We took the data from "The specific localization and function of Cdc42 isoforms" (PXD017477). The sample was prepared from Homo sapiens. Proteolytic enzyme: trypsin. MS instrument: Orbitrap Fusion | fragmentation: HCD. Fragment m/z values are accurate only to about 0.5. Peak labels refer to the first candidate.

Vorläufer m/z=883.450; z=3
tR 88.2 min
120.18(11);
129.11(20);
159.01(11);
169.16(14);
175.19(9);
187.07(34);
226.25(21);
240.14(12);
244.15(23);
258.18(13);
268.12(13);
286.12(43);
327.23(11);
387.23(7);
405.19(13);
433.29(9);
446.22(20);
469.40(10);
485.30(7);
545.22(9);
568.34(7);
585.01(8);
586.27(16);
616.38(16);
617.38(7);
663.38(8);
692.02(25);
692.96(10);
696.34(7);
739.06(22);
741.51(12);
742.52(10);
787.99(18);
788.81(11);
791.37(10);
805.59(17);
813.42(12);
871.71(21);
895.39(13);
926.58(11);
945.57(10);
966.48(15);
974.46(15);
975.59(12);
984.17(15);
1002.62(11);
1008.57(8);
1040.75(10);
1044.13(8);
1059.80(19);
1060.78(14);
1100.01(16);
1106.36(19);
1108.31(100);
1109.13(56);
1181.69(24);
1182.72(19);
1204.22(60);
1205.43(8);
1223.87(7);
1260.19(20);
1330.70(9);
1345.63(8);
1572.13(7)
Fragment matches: 244.15: y2, 469.40: y4, 616.38: y5, 974.46: y8, 1330.70: y11, 945.57: y16^2, 1002.62: y17^2, 1108.31: y19^2, 1260.19: y22^2, 187.07: b2, 286.12: b3, 433.29: b4, 895.39: b16^2, 129.11: y1-18, 268.12: b3-18, 159.01: a2, 258.18: a3, 405.19: a4, 120.18: Imm-F, 617.38: y5+i, 975.59: y8+i
Suggested sequence: EGVFPDNFAVQ(+0.98)INELDKDFPKPK
ID confidence: 70%
Alternatives: EGVFPDN(+0.98)FAVQINELDKDFPKPK - 10%
Precursor neutral mass: 2647.328 Da